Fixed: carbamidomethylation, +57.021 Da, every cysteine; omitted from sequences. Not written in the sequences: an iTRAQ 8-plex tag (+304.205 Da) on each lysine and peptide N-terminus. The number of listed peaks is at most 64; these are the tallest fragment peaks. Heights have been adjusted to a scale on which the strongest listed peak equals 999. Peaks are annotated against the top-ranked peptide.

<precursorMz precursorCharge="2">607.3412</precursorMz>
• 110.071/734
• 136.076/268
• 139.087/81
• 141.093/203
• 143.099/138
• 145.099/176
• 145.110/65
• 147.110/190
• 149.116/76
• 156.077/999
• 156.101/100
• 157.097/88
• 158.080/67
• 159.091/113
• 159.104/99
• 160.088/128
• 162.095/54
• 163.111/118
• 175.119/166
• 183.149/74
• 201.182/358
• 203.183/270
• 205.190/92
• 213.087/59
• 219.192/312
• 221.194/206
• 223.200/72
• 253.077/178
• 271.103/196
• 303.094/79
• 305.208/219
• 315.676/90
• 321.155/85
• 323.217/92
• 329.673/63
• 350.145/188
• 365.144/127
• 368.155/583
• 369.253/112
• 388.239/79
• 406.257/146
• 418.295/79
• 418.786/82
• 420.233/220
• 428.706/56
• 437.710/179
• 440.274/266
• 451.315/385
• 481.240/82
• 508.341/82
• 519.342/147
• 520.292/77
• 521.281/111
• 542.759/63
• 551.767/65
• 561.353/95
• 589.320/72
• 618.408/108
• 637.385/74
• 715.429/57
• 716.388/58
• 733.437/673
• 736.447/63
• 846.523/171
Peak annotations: immonium H at 110.071 | y1 at 156.077 | y2 at 271.103 | y3-H2O at 350.145 | y3 at 368.155 | b1 at 406.257 | y4 at 481.240 | b2 at 519.342 | b3 at 618.408 | b4-H2O at 715.429 | b4 at 733.437 | b5 at 846.523
Likeliest peptide: TLVDIPDH (confidence 99%)
Modified residues: only the fixed ones
Precursor mass error: +1.8 ppm
Intensity explained: 38%
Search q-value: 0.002
Source protein: Beta-1,3-glucan-binding protein (C7M84_006714, A0A3R7PKG4)
Species: Penaeus vannamei
Order not shown by the fragments: none

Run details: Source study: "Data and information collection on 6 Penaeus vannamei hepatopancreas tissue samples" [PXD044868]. The sample material stems from Penaeus vannamei. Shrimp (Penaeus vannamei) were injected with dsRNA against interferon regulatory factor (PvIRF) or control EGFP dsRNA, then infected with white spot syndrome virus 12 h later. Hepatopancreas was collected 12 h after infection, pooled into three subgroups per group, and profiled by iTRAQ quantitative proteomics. Proteins were digested with trypsin. MS used: Q Exactive HF.